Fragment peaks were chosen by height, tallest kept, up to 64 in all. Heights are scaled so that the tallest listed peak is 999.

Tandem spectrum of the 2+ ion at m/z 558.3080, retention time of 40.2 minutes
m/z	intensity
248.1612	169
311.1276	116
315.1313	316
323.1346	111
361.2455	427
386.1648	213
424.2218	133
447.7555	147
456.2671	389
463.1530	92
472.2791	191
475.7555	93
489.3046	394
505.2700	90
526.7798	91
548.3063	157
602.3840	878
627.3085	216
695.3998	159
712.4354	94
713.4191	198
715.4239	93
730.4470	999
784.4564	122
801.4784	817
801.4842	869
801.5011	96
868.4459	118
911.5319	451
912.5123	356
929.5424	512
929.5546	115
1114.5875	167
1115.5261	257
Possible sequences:
1. ADQAQLQLTK - 0.99
Calculated mass: 1114.5982 Da
Explained intensity: 72%
Bonds covered: 7 of 9
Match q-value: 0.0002
Order taken from the database: A1-D2, T9-K10
Peak annotations: y_2 at 248.1612, b_3 at 315.1313, y_3 at 361.2455, b_4 at 386.1648, y_8-H2O 2+ at 456.2671, y_4-NH3 at 472.2791, y_4 at 489.3046, y_5 at 602.3840, b_6 at 627.3085, y_6-H2O at 712.4354, y_6-NH3 at 713.4191, y_6 at 730.4470, y_7-NH3 at 784.4564, y_7 at 801.4842, b_8 at 868.4459, y_8-H2O at 911.5319, y_8-NH3 at 912.5123, y_8 at 929.5424

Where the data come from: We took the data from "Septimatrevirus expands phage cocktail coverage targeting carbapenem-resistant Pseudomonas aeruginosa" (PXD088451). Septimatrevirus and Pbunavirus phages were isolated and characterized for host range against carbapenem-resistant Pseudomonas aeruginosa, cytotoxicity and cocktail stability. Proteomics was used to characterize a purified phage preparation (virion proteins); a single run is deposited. Proteins were digested with trypsin. Spectrometer: timsTOF HT.